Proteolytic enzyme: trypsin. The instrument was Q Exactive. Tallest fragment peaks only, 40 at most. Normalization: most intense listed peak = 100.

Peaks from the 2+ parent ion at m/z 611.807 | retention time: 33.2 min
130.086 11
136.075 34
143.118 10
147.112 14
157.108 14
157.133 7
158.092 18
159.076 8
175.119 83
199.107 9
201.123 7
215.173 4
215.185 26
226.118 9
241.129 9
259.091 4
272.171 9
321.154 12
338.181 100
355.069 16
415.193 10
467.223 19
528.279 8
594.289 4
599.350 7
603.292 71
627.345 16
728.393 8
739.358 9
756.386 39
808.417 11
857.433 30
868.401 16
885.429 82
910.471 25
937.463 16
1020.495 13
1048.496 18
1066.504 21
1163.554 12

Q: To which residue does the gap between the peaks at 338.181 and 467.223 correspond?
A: The gap comes to 129.042. The residue that fits is glutamate (E), residue mass 129.043.

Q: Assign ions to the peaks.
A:
175.12 → y1
338.18 → y2
467.22 → y3
808.42 → y6
937.46 → y7
1066.50 → y8
415.19 → b3
528.28 → b4
627.35 → b5
756.39 → b6
885.43 → b7
1048.50 → b8
157.11 → y1-18
158.09 → y1-17
321.15 → y2-17
739.36 → b6-17
868.40 → b7-17
599.35 → a5
728.39 → a6
857.43 → a7
1020.50 → a8
603.29 → precursor-17^2
259.09 → internal EE
136.08 → imm. Y

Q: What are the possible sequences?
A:
- REELVEEYR [confident, 99%]

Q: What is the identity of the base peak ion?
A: The peak at m/z 338.181 comes from y2, that is, the last 2 residues (YR), charge 1+.

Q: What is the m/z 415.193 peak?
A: Peak m/z 415.193 -> b3: the first 3 residues (REE), charge 1+.

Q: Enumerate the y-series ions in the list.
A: y1, y2, y3, y6, y7 and y8.